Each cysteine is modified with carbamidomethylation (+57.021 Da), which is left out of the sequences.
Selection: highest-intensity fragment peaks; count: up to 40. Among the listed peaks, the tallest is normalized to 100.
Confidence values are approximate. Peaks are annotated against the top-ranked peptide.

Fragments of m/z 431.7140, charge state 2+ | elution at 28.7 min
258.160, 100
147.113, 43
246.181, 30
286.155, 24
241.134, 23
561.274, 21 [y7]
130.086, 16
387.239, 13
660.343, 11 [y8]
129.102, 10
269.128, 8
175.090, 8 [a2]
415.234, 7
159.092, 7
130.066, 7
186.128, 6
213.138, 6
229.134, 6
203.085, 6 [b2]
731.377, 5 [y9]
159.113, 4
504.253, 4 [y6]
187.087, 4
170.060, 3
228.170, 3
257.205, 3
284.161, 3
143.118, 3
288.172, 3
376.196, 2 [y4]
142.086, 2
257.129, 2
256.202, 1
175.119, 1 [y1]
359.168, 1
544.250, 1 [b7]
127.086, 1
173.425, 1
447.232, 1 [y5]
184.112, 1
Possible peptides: {"MAVGGAGGSR": 0.99}
Formula: C33H59N13O12S
Matched intensity: 15%
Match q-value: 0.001
Protein: Protein arginine N-methyltransferase 5 (PRMT5, O14744)
Protein positions: 4-13
Stretches of unproven order: G8-S9

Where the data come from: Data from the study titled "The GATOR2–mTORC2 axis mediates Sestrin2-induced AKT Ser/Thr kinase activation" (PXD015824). The biological source of the sample is Homo sapiens. Experimental condition: strain: HepG2; material: cell lysate; extract: anti-Flag pull-down; time: 24 h after adenovirus. Proteolysis was carried out with trypsin. For these measurements the instrument was Orbitrap Fusion and fragmentation was done by HCD.